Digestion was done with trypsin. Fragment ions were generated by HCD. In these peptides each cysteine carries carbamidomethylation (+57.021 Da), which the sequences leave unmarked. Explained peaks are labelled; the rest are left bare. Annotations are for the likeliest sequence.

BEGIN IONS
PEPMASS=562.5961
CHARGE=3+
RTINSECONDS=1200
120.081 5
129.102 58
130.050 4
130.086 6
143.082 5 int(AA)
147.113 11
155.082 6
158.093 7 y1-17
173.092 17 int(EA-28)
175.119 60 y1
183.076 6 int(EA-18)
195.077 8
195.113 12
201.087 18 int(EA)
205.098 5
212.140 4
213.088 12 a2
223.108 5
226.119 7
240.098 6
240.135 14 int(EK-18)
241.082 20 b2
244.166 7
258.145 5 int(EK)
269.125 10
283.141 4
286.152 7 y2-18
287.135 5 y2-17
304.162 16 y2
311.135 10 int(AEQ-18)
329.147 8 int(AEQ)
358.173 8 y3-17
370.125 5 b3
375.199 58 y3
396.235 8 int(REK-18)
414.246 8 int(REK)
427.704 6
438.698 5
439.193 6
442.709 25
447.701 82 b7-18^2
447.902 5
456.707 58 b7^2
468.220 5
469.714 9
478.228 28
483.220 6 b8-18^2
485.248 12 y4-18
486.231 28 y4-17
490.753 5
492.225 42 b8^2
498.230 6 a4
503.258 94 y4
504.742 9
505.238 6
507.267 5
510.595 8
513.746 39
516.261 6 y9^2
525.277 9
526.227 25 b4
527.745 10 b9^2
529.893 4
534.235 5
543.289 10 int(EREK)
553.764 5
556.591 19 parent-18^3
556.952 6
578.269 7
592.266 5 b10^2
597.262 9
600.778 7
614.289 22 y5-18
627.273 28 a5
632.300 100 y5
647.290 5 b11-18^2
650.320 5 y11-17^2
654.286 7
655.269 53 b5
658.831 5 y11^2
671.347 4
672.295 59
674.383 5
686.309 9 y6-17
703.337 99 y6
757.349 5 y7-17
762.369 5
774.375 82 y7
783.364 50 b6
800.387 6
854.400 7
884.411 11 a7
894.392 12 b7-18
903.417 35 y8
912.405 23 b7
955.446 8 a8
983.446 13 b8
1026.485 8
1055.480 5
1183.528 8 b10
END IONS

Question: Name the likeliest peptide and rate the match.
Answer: (-17.03)-QEEREKEAAEQAER
Confidence: 99%
Not ruled out: nothing close

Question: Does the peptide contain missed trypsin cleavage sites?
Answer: Yes; the enzyme missed 2, after R4 and K6.

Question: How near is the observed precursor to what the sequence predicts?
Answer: The error is +0.7 ppm relative to the theoretical m/z of 562.5957.

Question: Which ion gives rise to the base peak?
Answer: Identity of m/z 632.300: y5 - the last 5 residues (EQAER), charge 1+.